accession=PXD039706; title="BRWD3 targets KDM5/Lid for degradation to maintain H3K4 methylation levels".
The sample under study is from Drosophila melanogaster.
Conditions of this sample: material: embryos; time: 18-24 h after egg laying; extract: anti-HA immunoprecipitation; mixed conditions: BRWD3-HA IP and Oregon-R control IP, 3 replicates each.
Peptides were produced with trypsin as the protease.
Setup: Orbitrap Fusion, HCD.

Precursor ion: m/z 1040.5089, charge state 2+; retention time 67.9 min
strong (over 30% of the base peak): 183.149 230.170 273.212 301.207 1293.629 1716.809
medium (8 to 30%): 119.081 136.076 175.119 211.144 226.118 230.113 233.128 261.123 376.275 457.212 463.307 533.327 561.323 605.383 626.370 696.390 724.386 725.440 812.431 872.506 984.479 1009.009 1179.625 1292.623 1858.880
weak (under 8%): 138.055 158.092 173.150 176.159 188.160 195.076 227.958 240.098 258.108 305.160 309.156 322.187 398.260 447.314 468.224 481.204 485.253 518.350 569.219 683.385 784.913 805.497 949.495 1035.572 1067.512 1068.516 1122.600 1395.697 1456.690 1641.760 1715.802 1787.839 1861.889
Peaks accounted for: {"y_1 +R": 175.119, "y_2 +F": 322.187, "y_3 +Y": 485.253, "y_5 +VV": 683.385, "y_6 +E": 812.431, "y_8 +GD": 984.479, "b_1 +[TMT6plex]-A": 301.207, "b_2 +P": 398.260, "b_3 +Y": 561.323, "b_4 +Y": 724.386, "b_6 +PQ": 949.495, "y_1-NH3": 158.092, "y_2-NH3": 305.160, "y_3-NH3": 468.224, "y_9-CH4SO": 1067.512, "y_11-CH4SO": 1292.623, "y_14-CH4SO": 1715.802, "a_1": 273.212, "a_3": 533.327, "a_4": 696.390, "imm. Y": 136.076, "whole tag": 230.170, "y_11-CH4SO isotope": 1293.629}
Leading candidate: [TMT6plex]-APYYPQM[Oxidation]GDEVVYFR
Estimated confidence: near certain
Next best: n/a
Elemental formula: C94[13C]4H139N20[15N]O27S | Calculated monoisotopic mass: 2078.9975 Da | Error: +2.8 ppm | Backbone bonds with an ion: 11 of 14 | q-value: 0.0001 | From protein: BRWD3 (BRWD3, Q9VC96) | Protein positions: 1004-1018 | Precursor neutral mass: 2079.003 Da